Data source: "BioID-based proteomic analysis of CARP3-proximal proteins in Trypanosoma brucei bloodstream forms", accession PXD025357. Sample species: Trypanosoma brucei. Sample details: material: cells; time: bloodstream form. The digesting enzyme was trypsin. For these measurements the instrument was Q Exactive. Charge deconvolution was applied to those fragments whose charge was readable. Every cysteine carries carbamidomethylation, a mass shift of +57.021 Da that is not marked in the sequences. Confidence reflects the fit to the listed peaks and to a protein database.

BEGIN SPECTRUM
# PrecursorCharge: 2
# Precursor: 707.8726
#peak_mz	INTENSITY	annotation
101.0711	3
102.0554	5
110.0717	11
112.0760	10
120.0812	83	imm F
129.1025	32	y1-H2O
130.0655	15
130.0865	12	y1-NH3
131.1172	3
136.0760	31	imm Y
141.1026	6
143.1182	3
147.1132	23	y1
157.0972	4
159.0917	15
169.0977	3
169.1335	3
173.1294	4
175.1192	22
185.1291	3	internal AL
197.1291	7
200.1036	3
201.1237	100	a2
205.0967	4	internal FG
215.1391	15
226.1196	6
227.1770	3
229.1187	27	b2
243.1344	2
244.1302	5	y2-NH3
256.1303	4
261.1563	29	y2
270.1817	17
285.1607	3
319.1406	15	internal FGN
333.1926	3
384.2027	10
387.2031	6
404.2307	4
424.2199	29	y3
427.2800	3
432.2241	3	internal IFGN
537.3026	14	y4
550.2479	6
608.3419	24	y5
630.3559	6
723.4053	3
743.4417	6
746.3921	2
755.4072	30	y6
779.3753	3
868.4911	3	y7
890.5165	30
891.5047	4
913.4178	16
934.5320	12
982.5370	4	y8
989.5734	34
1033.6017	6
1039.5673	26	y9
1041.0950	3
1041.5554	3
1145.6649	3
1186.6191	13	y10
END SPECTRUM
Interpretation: DIFGNIFALYNK - very high, 99%
PTMs: none
Bonds covered: 10 of 11
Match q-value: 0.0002
Protein: PH domain-containing protein (Tb11.01.4480, Q382R7)
Stretches of unproven order: D1-I2